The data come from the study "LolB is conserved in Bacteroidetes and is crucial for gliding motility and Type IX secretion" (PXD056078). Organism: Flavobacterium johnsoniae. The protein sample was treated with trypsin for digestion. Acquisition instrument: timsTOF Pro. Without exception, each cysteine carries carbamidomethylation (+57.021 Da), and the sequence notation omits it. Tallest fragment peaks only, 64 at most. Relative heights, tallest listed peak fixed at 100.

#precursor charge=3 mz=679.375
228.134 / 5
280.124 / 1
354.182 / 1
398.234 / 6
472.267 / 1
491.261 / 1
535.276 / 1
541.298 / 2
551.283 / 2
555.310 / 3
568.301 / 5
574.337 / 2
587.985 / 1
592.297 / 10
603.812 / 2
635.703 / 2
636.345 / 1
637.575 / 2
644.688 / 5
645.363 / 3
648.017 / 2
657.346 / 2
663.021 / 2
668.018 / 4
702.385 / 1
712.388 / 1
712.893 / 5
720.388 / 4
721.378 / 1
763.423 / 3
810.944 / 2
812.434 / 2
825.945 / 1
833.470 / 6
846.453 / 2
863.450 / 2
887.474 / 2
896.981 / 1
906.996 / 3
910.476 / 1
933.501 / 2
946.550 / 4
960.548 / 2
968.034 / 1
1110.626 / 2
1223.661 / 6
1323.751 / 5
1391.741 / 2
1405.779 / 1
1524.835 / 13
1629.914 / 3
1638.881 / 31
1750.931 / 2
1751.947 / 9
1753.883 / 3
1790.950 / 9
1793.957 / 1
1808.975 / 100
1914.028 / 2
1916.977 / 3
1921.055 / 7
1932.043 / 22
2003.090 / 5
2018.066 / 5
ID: NLGLNTTVNYILKTENTK (99%)
Modified residues: none
Matched intensity: 62%
Protein: Transporter (SAMN05444388_102590, A0A1M5JLB0)
Position in protein: 202-219
Order not shown by the fragments: N1-L2, T7-V8, T14-K18
Fragment annotation: 592.30 [y5], 720.39 [y6], 833.47 [y7], 946.55 [y8], 555.31 [y9^2], 1223.66 [y10], 712.39 [y12^2], 1524.84 [y13], 1638.88 [y14], 1751.95 [y15], 1808.98 [y16], 228.13 [b2], 398.23 [b4], 702.39 [y6-H2O], 603.81 [y10-NH3^2], 1405.78 [y12-H2O], 810.94 [y14-H2O^2], 1790.95 [y16-H2O], 910.48 [b9-NH3]